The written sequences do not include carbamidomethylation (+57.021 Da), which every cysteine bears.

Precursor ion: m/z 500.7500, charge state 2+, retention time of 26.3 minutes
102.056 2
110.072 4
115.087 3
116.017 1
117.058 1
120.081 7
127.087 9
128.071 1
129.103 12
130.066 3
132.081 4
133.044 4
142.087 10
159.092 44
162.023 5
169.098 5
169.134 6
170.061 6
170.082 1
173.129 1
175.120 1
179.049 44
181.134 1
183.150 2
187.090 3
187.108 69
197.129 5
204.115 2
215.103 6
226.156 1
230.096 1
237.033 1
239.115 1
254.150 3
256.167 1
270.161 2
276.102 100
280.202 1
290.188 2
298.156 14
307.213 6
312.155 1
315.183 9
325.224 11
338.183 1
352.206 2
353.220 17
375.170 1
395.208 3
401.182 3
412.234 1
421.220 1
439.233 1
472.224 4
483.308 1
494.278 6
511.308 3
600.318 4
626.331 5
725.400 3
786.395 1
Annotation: y1 (179.049); y2 (276.102); y3 (375.170); y4 (472.224); y5 (600.318); y6 (786.395); b2 (215.103); b3 (401.182); b5 (626.331); b6 (725.400); a2 (187.108); int. PV-CO (169.134); int. PV (197.129); int. KP (226.156); int. WK (315.183); int. KPV (325.224); int. WKP (412.234); int. VWKP (511.308); Imm-C(cam) (133.044); Imm-W (159.092)
Peptide: DVWKPVPC
Estimated confidence: 99%
Modifications: only the fixed ones; Formula: C46H69N11O12S; Monoisotopic mass: 999.4848 Da; Bond coverage: 6 of 7; Observed mass: 999.485 Da; Termini: one end was not made by the enzyme; Residues whose order the peaks leave open: D1-V2

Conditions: Cleavage enzyme: trypsin. Recorded with HCD fragmentation (instrument: Q Exactive).